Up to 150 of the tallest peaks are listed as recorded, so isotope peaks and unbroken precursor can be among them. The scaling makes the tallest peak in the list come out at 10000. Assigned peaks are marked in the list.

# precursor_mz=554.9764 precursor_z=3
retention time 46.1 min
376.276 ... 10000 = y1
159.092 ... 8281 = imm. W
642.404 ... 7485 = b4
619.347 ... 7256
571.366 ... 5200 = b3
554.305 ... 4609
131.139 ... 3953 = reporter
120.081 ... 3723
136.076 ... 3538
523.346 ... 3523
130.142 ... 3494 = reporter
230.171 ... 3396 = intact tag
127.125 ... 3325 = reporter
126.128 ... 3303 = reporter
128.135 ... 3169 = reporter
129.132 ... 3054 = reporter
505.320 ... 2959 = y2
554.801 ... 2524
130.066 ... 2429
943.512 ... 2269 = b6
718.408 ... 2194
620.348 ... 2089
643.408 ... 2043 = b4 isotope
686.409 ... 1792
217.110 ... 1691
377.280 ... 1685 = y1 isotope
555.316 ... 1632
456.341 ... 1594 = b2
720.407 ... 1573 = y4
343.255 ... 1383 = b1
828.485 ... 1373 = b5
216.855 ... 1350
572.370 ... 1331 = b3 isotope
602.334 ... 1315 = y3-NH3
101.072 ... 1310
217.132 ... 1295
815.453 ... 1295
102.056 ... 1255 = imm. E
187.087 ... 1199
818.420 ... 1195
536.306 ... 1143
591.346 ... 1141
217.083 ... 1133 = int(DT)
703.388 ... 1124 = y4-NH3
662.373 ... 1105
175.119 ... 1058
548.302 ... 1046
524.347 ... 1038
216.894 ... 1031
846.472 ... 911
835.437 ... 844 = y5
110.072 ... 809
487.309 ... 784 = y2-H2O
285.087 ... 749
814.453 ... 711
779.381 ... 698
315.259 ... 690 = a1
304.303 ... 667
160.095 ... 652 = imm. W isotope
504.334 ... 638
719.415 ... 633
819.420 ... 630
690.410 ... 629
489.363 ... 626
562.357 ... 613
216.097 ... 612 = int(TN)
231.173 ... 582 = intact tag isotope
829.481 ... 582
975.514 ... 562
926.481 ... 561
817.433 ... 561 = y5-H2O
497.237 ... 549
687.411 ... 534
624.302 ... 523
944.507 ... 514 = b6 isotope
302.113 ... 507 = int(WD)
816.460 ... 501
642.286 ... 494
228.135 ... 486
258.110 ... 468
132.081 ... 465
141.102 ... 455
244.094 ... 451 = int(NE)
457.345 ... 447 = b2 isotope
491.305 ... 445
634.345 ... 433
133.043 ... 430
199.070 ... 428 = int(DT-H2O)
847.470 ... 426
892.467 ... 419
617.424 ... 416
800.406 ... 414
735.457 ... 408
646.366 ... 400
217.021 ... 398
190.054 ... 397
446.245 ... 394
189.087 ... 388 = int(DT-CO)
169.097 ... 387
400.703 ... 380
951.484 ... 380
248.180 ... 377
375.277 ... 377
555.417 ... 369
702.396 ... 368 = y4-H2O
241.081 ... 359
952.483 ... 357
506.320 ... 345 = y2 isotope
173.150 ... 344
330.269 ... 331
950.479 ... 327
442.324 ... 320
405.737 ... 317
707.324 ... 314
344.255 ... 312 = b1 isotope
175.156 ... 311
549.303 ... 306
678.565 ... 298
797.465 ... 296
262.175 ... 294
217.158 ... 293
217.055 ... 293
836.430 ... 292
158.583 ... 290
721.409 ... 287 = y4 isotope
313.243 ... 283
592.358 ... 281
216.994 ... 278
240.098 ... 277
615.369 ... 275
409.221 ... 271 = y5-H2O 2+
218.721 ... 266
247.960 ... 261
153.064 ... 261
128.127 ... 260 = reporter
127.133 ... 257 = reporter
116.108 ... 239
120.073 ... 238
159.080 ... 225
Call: [TMT6plex]-ILDAWDTNEK[TMT6plex]
Conf.: very strong, 99%
Alternatives: -
Mods: a TMT 6/10/11-plex tag on the N-terminus and a TMT 6/10/11-plex tag on K10; Formula: C69[13C]8H121N15[15N]2O23; Backbone bonds with an ion: 8 of 9; Protein: Protein phosphatase 6, regulatory subunit 3 (Ppp6r3, A0ABK0LZ23); Location: 437-446; Protein's organism: Rattus norvegicus; Order not fixed by the main ion series: T7-N8

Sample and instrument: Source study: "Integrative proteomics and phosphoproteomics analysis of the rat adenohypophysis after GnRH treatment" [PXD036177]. Sample: Rattus norvegicus. The sample: material: adenohypophysis; multiplexed conditions: negative control and GnRH (gonadorelin) treated. Cleaved with trypsin. Fragmentation by HCD; spectra measured on Q Exactive HF.